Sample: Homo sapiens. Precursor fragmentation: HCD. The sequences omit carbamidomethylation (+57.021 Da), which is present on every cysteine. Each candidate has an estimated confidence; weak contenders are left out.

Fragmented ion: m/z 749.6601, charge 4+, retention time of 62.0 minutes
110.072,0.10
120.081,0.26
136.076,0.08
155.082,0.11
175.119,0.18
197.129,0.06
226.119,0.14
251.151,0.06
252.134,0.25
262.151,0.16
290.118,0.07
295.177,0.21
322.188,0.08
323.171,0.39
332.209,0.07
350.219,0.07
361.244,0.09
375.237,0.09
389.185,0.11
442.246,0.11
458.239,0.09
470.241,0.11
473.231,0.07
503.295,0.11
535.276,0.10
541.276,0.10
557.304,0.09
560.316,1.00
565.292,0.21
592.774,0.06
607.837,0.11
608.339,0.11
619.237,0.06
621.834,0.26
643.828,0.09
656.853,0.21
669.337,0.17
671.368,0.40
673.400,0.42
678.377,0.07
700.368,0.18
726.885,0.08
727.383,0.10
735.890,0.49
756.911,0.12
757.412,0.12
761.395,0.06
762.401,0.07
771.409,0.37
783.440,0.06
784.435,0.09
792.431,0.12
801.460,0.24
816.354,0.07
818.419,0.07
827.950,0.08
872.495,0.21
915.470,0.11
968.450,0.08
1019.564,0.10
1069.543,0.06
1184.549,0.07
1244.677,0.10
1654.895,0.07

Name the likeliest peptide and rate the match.
ALHTLNLDHNLIDALPPGAFAQLGQLSR (high)

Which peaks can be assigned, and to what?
{"175.12": "y1", "262.15": "y2", "375.24": "y3", "503.30": "y4", "560.32": "y5", "673.40": "y6", "801.46": "y7", "872.50": "y8", "1019.56": "y9", "1244.68": "y12", "671.37": "y13++", "322.19": "b3", "565.29": "b10++", "621.83": "b11++", "678.38": "b12++", "735.89": "b13++", "771.41": "b14++", "1654.90": "b15", "827.95": "b15++", "784.44": "y7-NH3", "726.89": "b13-H2O++", "727.38": "b13-NH3++", "762.40": "b14-H2O++", "155.08": "internal PG", "226.12": "internal PGA", "251.15": "internal LH", "252.13": "internal PPG", "323.17": "internal PPGA", "470.24": "internal PPGAF", "541.28": "internal PPGAFA", "110.07": "immonium H", "120.08": "immonium F"}